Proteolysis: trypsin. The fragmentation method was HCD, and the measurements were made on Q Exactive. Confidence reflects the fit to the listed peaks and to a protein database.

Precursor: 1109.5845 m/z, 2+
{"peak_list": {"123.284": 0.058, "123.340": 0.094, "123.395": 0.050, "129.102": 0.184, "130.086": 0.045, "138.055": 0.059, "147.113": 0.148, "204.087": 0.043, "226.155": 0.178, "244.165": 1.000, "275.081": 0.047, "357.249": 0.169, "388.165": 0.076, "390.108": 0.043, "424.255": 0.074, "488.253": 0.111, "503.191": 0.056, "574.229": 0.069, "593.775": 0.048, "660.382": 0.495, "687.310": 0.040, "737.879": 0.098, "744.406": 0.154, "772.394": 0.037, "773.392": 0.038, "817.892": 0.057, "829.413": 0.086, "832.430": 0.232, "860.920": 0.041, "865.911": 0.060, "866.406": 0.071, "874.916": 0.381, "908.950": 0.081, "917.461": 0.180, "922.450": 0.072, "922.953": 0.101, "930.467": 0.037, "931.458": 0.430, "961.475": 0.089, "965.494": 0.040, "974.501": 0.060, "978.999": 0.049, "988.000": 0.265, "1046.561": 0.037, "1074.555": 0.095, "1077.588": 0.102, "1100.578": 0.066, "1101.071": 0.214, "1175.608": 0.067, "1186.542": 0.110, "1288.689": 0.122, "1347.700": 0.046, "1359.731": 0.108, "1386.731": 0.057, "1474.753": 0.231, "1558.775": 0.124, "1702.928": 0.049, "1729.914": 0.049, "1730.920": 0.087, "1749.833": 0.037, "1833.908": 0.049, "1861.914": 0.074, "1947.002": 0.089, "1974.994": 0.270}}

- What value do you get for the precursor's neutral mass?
  Using (m/z − 1.00728) × 2, the mass is 2217.154 Da.

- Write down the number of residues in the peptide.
  The peptide has 19 residues.

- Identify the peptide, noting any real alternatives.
  RKFLDGDELTLADC[Carbamidomethyl]NLLPK
ID confidence: secure, 99%

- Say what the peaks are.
  147.113 (y1), 244.165 (y2), 357.249 (y3), 744.406 (y6), 930.467 (y8), 1386.731 (y12), 1558.775 (y14), 660.382 (b5), 832.430 (b7), 961.475 (b8), 1074.555 (b9), 1175.608 (b10), 1288.689 (b11), 1359.731 (b12), 1474.753 (b13), 737.879 (b13^2), 817.892 (b14^2), 874.916 (b15^2), 1861.914 (b16), 931.458 (b16^2), 1974.994 (b17), 988.000 (b17^2), 129.102 (y1-18), 130.086 (y1-17), 226.155 (y2-18), 865.911 (b15-18^2), 866.406 (b15-17^2), 922.450 (b16-18^2), 922.953 (b16-17^2), 978.999 (b17-18^2), 1046.561 (a9), 1833.908 (a16), 1947.002 (a17), 1100.578 (parent-18^2), 1101.071 (parent-17^2), 275.081 (internal C[Carbamidomethyl]N), 388.165 (internal C[Carbamidomethyl]NL), 390.108 (internal DC[Carbamidomethyl]N), 503.191 (internal DC[Carbamidomethyl]NL)

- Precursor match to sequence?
  That is an error of +3.6 ppm, since the calculated m/z is 1109.5805.

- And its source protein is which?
  Chloride intracellular channel protein 5 (CLIC5, Q9NZA1), residues 332 to 350; number of other genes with the same peptide: 1.

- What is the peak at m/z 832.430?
  m/z 832.430 corresponds to b7, i.e. the first 7 residues (RKFLDGD), charge 1+.

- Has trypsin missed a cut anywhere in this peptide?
  The missed-cleavage count is 2, with no cut after R1 and K2.